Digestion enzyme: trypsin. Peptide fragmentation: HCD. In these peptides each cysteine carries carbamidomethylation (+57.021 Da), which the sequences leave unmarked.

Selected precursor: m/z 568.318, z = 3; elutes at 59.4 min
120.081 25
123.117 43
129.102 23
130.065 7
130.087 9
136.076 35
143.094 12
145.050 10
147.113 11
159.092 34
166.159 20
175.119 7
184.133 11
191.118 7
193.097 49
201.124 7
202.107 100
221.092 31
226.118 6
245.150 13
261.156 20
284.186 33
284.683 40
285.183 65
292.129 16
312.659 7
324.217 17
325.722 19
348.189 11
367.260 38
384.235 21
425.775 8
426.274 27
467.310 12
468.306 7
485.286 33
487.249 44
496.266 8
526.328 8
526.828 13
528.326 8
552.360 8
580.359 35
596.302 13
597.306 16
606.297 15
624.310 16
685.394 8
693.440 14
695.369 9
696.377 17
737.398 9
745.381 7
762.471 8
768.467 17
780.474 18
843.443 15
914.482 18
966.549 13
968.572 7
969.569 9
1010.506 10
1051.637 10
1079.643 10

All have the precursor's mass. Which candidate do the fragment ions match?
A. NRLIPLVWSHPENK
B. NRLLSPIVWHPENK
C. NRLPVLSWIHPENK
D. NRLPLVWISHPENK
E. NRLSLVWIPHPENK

It is C, NRLPVLSWIHPENK. The b and y ion matches total 7 for A, 7 for B, 13 for C, 9 for D and 7 for E.

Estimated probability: 99%
Explained peaks:
* 129.102 = y1-H2O
* 130.087 = y1-NH3
* 147.113 = y1
* 159.092 = imm W
* 261.156 = y2
* 312.659 = y5^2
* 384.235 = b3
* 487.249 = y4
* 552.360 = a5
* 580.359 = b5
* 606.297 = y5-H2O
* 624.310 = y5
* 693.440 = b6
* 737.398 = y6
* 780.474 = b7
* 966.549 = b8
* 1010.506 = y8
* 1051.637 = a9
* 1079.643 = b9
Probably mixed in: GYAFVTFSNK (2+), giving b2 221.092, b3 292.129, y3 348.189, y5 596.302, y6 695.369